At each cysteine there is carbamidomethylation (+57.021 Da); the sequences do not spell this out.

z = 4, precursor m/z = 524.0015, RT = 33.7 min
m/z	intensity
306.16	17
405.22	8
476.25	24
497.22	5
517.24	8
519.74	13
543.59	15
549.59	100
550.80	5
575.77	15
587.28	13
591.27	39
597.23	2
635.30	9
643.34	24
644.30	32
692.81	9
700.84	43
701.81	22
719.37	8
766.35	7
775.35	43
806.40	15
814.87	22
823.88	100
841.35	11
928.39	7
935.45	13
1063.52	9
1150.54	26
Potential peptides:
#1 WFLPFDHSQESKDATER (prob. 99%)
Modified residues: none; Elemental formula: C94H133N25O30; Matched intensity: 78%; Residues the ladder does not order: W1-F2, F5-H7, A14-R17
Fragment assignments:
m/z 823.88: y(14)²⁺
m/z 549.59: y(14)³⁺
m/z 775.35: y(13)²⁺
m/z 591.27: y(5)
m/z 644.30: b(10)²⁺
m/z 1150.54: y(10)
m/z 476.25: y(4)
m/z 814.87: y(14)-H2O²⁺
m/z 306.16: a(2)
m/z 806.40: y(7)
m/z 575.77: y(10)²⁺
m/z 935.45: y(8)
m/z 587.28: y(15)³⁺
m/z 519.74: prec-NH3⁴⁺
m/z 635.30: y(11)-H2O²⁺
m/z 692.81: y(12)-H2O²⁺
m/z 1063.52: y(9)
m/z 719.37: y(6)
m/z 766.35: y(13)-H2O²⁺
m/z 497.22: int. PFDH

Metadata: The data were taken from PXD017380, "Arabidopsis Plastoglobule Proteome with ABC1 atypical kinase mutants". Derived from Arabidopsis thaliana. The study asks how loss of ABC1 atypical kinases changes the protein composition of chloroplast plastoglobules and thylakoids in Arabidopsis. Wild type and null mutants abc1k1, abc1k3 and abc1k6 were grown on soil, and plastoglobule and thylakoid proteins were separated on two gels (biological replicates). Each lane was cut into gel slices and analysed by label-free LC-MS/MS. Sample conditions: strain: Col-0; time: 2.5 weeks growth; medium: soil, 16 hour photoperiod. Protease: trypsin. Instrument | Q Exactive.